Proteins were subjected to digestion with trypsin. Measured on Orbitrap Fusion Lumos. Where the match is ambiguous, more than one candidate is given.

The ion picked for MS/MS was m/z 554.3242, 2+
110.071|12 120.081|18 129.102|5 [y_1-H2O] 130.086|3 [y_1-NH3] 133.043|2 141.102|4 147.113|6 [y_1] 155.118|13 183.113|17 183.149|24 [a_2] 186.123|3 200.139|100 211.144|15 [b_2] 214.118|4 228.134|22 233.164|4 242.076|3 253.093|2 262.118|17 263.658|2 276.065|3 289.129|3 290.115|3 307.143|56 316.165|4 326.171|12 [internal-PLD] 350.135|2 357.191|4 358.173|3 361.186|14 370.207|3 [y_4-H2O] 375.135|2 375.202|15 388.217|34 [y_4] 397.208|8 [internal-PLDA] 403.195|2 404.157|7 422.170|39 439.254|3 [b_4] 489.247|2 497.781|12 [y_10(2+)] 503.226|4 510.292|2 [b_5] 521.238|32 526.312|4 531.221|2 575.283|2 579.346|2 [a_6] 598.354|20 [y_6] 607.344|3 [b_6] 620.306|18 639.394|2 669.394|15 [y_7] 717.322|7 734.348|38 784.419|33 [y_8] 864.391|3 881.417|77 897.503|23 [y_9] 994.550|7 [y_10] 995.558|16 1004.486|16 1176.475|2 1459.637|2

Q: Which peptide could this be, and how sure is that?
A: LPLDAPLPGSK
Est. probability: 0.99

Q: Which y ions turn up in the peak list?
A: y1, y4, y6, y7, y8, y9 and y10.

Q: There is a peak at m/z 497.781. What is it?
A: You are looking at y_10(2+) at m/z 497.781, which corresponds to the last 10 residues (PLDAPLPGSK), charge 2+.

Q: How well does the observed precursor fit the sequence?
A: A theoretical m/z of 554.3241 puts the error at +0.3 ppm.